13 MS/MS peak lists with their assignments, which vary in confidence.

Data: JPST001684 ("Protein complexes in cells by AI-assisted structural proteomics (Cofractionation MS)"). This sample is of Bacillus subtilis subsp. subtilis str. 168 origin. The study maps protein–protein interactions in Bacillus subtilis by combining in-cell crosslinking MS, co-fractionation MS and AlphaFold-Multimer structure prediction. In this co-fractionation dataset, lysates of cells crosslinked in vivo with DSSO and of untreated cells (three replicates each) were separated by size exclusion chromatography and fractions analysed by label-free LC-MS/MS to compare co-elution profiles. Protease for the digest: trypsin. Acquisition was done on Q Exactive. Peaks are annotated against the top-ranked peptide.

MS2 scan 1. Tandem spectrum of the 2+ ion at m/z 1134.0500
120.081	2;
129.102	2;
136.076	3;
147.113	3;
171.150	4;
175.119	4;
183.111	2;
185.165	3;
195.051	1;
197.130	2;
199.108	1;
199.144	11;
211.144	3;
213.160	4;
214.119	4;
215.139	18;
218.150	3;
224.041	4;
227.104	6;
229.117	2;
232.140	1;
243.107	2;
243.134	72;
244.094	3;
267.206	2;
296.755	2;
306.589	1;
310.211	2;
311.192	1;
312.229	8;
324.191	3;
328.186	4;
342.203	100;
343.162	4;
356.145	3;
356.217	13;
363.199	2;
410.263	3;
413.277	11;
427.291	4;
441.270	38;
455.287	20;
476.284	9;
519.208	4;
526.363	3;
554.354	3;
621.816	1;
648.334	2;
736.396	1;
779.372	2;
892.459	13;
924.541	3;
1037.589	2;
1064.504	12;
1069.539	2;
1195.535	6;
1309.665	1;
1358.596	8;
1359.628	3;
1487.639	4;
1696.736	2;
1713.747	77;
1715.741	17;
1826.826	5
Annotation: 175.12 [y1 +R]; 363.20 [y3 +TS]; 476.28 [y4 +I]; 648.33 [y6 +GD]; 779.37 [y7 +M]; 892.46 [y8 +I]; 1064.50 [y10 +GD]; 1195.54 [y11 +M]; 1487.64 [y13 +EY]; 1713.75 [y15 +PE]; 1826.83 [y16 +I]; 243.13 [b2 +VE(+14.02)]; 342.20 [b3 +V]; 441.27 [b4 +V]; 554.35 [b5 +I]; 324.19 [b3-H2O]; 215.14 [a2]; 413.28 [a4]; 526.36 [a5]; 171.15 [internal VV-CO]; 185.17 [internal VI-CO]; 199.11 [internal PE-CO]; 199.14 [internal VV]; 211.14 [internal IP]; 213.16 [internal VI]; 227.10 [internal PE]; 229.12 [internal DI]; 310.21 [internal VIP]; 312.23 [internal VVI]; 356.15 [internal PEE]; 455.29 [internal E(+14.02)VVI]; 519.21 [internal PEEY]; 136.08 [immonium Y]
Sequence: VE(+14.02)VVIPEEYMGDIMGDITSR, probability 0.90

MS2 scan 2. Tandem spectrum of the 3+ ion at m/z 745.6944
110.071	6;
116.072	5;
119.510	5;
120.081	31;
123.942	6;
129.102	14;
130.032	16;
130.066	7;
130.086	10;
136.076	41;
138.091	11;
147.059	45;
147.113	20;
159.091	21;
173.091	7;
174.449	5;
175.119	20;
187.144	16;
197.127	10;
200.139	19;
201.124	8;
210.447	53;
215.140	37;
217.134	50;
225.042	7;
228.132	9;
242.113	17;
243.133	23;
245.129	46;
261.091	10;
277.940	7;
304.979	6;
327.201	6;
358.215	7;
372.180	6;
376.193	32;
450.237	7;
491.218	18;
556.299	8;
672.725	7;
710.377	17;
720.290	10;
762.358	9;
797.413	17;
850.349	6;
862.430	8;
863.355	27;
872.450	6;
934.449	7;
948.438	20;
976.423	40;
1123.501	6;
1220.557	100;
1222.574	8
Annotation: 175.12 [y1 +R]; 376.19 [y3 +SN]; 491.22 [y4 +D]; 720.29 [y6 +ND]; 863.36 [y7 +E[+14.0157]]; 976.42 [y8 +L]; 1123.50 [y9 +F]; 1220.56 [y10 +P]; 228.13 [b2 +QV]; 327.20 [b3 +V]; 556.30 [b6 +SAA]; 710.38 [b8-H2O]; 200.14 [a2]; 120.08 [immonium F]
Sequence: QVVSAATAC[+71.0371]IPFLE[+14.0157]NDDSNR, probability 0.40

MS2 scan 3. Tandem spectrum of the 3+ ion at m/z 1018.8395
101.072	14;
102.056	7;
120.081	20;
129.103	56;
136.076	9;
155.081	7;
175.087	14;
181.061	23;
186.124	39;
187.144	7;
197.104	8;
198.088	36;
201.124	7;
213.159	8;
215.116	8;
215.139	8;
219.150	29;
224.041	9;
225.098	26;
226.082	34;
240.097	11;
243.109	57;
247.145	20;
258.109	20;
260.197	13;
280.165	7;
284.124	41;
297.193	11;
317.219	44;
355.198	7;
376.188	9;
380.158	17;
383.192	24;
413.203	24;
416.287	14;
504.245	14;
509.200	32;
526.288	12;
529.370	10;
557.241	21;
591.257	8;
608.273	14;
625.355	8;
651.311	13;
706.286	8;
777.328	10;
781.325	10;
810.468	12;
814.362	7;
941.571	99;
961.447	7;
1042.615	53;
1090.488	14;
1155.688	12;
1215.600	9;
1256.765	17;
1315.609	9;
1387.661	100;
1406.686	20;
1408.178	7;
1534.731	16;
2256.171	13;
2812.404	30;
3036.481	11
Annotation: 260.20 [y2 +KI]; 317.22 [y3 +G]; 416.29 [y4 +V]; 529.37 [y5 +L]; 941.57 [y9]; 1042.62 [y10 +T]; 1155.69 [y11 +L]; 2256.17 [y21]; 1215.60 [y22++ +C[+71.0371]]; 2812.40 [y26]; 243.11 [b2 +QN]; 225.10 [b2-H2O]; 226.08 [b2-NH3]; 380.16 [b4-NH3]; 509.20 [b5-NH3]; 608.27 [b6-NH3]; 781.33 [b7-H2O]; 101.07 [a1]; 215.12 [a2]; 155.08 [internal PG]; 186.12 [internal GK]; 187.14 [internal TL-CO]; 201.12 [internal SL]; 213.16 [internal LV]; 215.14 [internal TL]; 284.12 [internal PGE]; 297.19 [internal PAK]; 383.19 [internal PGEV]; 413.20 [internal PSLD]; 526.29 [internal PSLDL]; 557.24 [internal PGEVC[+71.0371]]; 625.36 [internal PSLDLV]; 102.06 [immonium E]
Sequence: QNPGEVC[+71.0371]PAKW[+15.9949]EEGGETLTPSLDLVGKI, probability 0.35; QNPGEVC[+71.0371]P[+15.9949]AKWEEGGETLTPSLDLVGKI, probability 0.05
Positional isomers that this scan does not fully resolve.

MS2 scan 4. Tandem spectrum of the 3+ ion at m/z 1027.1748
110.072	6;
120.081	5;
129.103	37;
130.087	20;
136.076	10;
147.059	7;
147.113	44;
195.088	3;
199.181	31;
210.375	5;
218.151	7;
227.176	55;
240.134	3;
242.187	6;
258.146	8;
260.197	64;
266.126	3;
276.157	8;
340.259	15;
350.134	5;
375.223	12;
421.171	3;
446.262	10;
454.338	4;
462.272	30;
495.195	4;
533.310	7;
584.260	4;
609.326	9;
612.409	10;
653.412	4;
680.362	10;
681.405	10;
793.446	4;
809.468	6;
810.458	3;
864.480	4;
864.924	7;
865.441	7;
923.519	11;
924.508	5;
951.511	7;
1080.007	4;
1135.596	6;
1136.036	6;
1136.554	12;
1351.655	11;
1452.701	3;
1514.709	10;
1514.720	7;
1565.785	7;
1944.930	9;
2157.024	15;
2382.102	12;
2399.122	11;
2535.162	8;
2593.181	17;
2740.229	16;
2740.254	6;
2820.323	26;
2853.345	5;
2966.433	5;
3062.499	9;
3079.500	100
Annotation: 147.11 [y1 +K]; 260.20 [y2 +L]; 375.22 [y3 +D]; 446.26 [y4 +A]; 609.33 [y5 +Y]; 680.36 [y6 +A]; 793.45 [y7 +I]; 864.48 [y8 +A]; 951.51 [y9 +S]; 2820.32 [b25]; 129.10 [y1-H2O]; 130.09 [y1-NH3]; 242.19 [y2-H2O]; 3079.50 [prec]; 340.26 [internal ILI]; 350.13 [internal YAD]; 421.17 [internal AYAD]; 110.07 [immonium H]; 120.08 [immonium F]; 136.08 [immonium Y]
Sequence: MEKILIFGHQN[+0.9840]PDTDTIC[+71.0371]SAIAYADLK, probability 0.40; MEKILIFGHQ[+0.9840]NPDTDTIC[+71.0371]SAIAYADLK, probability 0.25; MEKILIFGHQNPDTDTIC[+71.0371]SAIAYADLK picked at isotope +1, probability 0.15

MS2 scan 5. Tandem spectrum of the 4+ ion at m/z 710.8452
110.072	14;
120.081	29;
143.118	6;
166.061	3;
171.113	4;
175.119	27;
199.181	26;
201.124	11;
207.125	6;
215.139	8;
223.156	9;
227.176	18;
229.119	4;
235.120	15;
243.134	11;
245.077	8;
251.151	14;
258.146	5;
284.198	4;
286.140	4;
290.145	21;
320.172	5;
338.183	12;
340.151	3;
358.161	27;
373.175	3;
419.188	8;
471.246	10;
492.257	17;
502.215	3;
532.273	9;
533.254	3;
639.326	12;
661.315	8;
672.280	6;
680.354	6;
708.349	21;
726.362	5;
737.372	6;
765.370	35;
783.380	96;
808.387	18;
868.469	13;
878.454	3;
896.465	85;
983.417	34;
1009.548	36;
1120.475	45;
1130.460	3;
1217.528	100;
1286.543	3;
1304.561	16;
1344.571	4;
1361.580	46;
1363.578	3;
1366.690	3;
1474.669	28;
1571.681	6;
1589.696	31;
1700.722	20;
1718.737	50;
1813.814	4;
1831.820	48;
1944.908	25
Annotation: none
Sequence: not identified

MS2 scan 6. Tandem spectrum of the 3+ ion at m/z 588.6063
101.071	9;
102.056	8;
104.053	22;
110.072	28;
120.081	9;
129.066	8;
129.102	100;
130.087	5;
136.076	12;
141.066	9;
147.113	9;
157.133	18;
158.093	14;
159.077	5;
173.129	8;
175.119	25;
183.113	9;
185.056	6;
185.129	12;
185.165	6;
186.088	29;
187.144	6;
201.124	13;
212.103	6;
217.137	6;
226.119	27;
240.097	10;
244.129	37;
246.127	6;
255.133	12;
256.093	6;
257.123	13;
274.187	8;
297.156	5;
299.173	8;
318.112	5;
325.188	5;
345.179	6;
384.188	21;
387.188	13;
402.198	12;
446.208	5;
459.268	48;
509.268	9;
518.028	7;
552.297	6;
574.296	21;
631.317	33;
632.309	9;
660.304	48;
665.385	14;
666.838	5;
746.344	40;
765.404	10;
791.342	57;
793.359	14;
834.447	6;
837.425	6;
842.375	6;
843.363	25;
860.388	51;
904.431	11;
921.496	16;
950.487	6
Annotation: 175.12 [y1 +R]; 274.19 [y2 +V]; 574.30 [y5 +NGE]; 631.32 [y6 +G]; 746.34 [y7 +N(+0.98)]; 860.39 [y8 +N]; 446.21 [b4]; 660.30 [b6 +VD]; 791.34 [b7 +M]; 904.43 [b8 +I]; 158.09 [y1-NH3]; 842.38 [y8-H2O]; 843.36 [y8-NH3]; 297.16 [b3-H2O]; 632.31 [a6]; 318.11 [internal GEM]; 102.06 [immonium E]; 104.05 [immonium M]
Sequence: KGEMVDMINN(+0.98)GNGEVR, probability 0.98

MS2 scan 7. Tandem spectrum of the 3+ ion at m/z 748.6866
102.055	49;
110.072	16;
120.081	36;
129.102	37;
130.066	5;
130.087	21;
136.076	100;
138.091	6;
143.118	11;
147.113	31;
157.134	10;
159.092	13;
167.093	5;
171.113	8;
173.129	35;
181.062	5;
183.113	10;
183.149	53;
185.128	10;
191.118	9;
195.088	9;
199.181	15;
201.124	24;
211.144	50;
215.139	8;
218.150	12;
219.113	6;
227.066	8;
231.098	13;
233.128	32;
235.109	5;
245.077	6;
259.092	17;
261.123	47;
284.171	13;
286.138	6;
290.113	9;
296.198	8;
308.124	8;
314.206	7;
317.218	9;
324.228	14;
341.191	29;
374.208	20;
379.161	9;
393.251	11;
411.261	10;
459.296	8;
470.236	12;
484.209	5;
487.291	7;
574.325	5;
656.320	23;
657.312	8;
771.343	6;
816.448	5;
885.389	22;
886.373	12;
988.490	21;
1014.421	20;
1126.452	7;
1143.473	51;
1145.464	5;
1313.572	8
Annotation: none
Sequence: unknown

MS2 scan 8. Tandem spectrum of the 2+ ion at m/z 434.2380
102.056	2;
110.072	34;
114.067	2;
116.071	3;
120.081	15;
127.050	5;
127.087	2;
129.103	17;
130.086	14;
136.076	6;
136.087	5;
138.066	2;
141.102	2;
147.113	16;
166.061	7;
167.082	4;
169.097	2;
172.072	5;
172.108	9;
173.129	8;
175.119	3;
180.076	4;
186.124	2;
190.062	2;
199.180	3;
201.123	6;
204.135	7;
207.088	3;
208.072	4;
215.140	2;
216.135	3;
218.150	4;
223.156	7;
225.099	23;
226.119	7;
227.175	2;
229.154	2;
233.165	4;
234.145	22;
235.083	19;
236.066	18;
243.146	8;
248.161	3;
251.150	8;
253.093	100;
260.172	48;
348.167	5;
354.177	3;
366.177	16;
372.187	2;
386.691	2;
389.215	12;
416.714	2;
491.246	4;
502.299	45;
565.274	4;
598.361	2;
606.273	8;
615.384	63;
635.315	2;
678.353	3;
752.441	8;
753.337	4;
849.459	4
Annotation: 260.17 [y2 +AR(+14.02)]; 389.22 [y3 +E]; 502.30 [y4 +I]; 615.38 [y5 +L]; 752.44 [y6 +H]; 253.09 [b2 +DH]; 366.18 [b3 +L]; 172.11 [y1-NH3]; 243.15 [y2-NH3]; 372.19 [y3-NH3]; 598.36 [y5-NH3]; 235.08 [b2-H2O]; 348.17 [b3-H2O]; 225.10 [a2]; 199.18 [internal LI-CO]; 223.16 [internal HL-CO]; 227.18 [internal LI]; 251.15 [internal HL]; 102.06 [immonium E]; 110.07 [immonium H]
Sequence: DHLIEAR(+14.02), probability 0.85

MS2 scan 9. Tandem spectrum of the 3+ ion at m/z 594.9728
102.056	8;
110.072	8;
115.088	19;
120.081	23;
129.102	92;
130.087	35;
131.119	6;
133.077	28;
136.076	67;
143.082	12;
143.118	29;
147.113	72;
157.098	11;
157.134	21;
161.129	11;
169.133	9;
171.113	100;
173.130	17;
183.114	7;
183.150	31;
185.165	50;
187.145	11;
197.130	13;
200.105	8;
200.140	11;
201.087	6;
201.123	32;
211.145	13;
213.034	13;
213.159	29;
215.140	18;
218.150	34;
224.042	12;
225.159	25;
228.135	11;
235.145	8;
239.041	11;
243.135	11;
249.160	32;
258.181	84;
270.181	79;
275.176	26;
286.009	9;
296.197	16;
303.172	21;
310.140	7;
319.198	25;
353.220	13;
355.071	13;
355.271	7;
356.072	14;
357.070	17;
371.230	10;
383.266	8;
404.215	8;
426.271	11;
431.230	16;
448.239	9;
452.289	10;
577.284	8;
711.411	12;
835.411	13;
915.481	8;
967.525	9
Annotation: 147.11 [y1 +K]; 218.15 [y2 +A]; 319.20 [y3 +T]; 448.24 [y4 +E]; 577.28 [y5 +E]; 835.41 [y16++]; 171.11 [b2 +IG]; 270.18 [b3 +V]; 383.27 [b4 +L]; 129.10 [y1-H2O]; 130.09 [y1-NH3]; 200.14 [y2-H2O]; 201.12 [y2-NH3]; 143.12 [a2]; 355.27 [a4]; 371.23 [internal GVLT]; 102.06 [immonium E]
Sequence: IGVLTVLNGTTDEETAK plus a sodium ion in place of a proton (+21.982 Da), site not determined, probability 0.90

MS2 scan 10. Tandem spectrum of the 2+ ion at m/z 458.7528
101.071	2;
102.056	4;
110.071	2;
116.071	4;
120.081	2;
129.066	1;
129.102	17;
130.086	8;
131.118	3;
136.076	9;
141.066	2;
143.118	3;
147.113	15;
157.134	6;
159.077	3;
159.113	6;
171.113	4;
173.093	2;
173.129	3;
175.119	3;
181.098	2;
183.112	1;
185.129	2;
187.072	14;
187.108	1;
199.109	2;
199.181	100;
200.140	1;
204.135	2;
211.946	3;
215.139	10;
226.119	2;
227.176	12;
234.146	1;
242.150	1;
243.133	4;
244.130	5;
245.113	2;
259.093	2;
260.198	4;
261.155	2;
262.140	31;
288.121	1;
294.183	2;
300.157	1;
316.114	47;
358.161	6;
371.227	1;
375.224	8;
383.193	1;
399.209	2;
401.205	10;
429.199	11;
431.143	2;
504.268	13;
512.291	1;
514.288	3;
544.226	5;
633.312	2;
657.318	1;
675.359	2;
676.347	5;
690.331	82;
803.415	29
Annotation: none
Sequence: no peptide assigned

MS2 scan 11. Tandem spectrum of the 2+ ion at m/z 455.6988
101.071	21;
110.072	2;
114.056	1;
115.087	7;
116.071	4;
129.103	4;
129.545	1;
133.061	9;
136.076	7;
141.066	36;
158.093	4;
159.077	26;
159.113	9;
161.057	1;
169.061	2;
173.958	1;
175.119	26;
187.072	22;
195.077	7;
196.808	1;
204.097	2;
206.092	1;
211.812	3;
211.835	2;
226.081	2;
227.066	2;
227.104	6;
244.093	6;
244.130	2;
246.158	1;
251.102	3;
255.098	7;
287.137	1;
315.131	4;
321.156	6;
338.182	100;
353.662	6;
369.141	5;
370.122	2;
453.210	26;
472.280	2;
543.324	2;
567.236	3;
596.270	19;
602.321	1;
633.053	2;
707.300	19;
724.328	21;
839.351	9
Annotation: 175.12 [y1 +R]; 338.18 [y2 +Y]; 453.21 [y3 +D]; 596.27 [y4 +E(+14.02)]; 724.33 [y5 +Q]; 839.35 [y6 +D]; 187.07 [b2 +AD]; 315.13 [b3 +Q]; 158.09 [y1-NH3]; 321.16 [y2-NH3]; 707.30 [y5-NH3]; 353.66 [y5-H2O++]; 169.06 [b2-H2O]; 159.08 [a2]; 287.14 [a3]; 244.09 [internal DQ]; 101.07 [immonium Q]; 136.08 [immonium Y]
Sequence: ADQE(+14.02)DYR, probability 0.90

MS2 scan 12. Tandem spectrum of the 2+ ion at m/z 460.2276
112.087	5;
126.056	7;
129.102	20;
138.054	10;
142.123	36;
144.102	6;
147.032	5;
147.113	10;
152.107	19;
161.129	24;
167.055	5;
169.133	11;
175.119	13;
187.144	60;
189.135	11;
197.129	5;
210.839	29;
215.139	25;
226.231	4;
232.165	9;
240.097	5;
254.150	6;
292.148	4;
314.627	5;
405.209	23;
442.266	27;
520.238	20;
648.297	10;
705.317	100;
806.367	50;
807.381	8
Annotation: 175.12 [y1 +R]; 405.21 [y3 +SE(+14.02)]; 520.24 [y4 +D]; 648.30 [y5 +Q]; 705.32 [y6 +G]; 806.37 [y7 +T]; 215.14 [b2 +LT]; 197.13 [b2-H2O]; 254.15 [b3-H2O]; 187.14 [a2]; 112.09 [immonium R-NH3]
Sequence: LTGQDSE(+14.02)R, probability 0.85

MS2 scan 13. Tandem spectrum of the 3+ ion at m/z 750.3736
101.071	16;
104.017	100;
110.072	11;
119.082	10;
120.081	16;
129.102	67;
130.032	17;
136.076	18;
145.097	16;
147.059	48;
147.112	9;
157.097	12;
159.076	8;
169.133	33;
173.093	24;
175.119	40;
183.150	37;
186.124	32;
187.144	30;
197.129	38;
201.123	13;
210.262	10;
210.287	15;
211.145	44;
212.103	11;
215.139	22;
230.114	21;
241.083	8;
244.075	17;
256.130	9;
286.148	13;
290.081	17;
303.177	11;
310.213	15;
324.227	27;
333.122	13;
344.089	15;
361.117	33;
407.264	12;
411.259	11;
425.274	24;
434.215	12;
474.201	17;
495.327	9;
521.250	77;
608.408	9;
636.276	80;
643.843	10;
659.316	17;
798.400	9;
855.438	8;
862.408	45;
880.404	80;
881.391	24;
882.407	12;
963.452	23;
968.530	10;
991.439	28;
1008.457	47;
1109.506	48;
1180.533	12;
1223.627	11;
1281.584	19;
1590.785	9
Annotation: 175.12 [y1 +R]; 303.18 [y2 +Q]; 434.22 [y3 +M]; 521.25 [y4 +S]; 636.28 [y5 +D]; 880.40 [y7 +ML]; 1008.46 [y8 +Q]; 1109.51 [y9 +T]; 1180.53 [y10 +A]; 1281.58 [y11 +T]; 1590.79 [y14 +PVI]; 290.08 [b2 +C[+71.0371]N[+0.9840]]; 361.12 [b3 +A]; 474.20 [b4 +L]; 659.32 [b6 +GK]; 855.44 [b8 +PV]; 968.53 [b9 +I]; 286.15 [y2-NH3]; 991.44 [y8-NH3]; 344.09 [b3-NH3]; 1223.63 [b12-H2O]; 147.06 [a1]; 333.12 [a3]; 145.10 [internal TA-CO]; 169.13 [internal PV-CO]; 173.09 [internal TA]; 186.12 [internal GK]; 187.14 [internal IT-CO]; 197.13 [internal PV]; 212.10 [internal TQ-H2O]; 215.14 [internal IT]; 230.11 [internal TQ]; 310.21 [internal PVI]; 411.26 [internal PVIT]; 101.07 [immonium Q]
Sequence: C[+71.0371]N[+0.9840]ALGKPVITATQMLDSMQR, probability 0.90